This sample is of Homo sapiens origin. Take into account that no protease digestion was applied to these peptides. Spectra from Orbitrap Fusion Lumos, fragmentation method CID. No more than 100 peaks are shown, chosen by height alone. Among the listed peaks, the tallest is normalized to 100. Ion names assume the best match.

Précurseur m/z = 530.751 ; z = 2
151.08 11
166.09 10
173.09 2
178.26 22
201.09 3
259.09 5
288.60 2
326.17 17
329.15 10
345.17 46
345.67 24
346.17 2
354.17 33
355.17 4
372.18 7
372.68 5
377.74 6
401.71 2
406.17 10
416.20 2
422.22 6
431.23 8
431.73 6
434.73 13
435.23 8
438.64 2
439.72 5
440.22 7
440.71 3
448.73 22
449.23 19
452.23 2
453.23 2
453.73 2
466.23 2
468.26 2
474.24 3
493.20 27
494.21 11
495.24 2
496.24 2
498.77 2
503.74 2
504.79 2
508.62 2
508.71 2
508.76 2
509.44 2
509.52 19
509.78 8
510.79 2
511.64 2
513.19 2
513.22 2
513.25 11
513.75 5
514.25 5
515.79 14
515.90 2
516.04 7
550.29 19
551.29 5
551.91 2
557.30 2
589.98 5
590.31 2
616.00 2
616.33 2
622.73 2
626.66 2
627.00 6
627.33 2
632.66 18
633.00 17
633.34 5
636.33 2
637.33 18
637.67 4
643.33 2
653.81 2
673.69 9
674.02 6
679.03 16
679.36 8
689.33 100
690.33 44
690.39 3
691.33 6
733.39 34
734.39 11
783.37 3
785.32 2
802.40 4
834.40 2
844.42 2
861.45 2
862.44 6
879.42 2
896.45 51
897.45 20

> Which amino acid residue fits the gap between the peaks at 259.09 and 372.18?
The difference is 113.09, which corresponds to leucine or isoleucine (L/I), residue mass 113.08.

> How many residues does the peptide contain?
9 amino acid residues.

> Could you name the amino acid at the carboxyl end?
Tyrosine (Y).

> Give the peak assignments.
406.17 = y3 +SHY | 493.20 = y4 +S | 689.33 = y6 +PV | 345.17 = y6++ | 802.40 = y7 +I | 401.71 = y7++ | 466.23 = y8++ +E | 259.09 = b2 +EE | 372.18 = b3 +I | 879.42 = b8 | 354.17 = b3-H2O | 550.29 = b5-H2O | 345.67 = y6++ isotope | 346.17 = y6++ 2nd isotope | 355.17 = b3-H2O isotope | 494.21 = y4 isotope | 551.29 = b5-H2O isotope | 690.33 = y6 isotope | 691.33 = y6 2nd isotope

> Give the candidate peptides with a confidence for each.
EEIPVSSHY 99%

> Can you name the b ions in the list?
b2, b3 and b8.

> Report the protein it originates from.
RecQ-like DNA helicase BLM (BLM, P54132), residues 1317 to 1325.

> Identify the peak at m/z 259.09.
The peak at m/z 259.09 is b2: the first 2 residues (EE), charge 1+.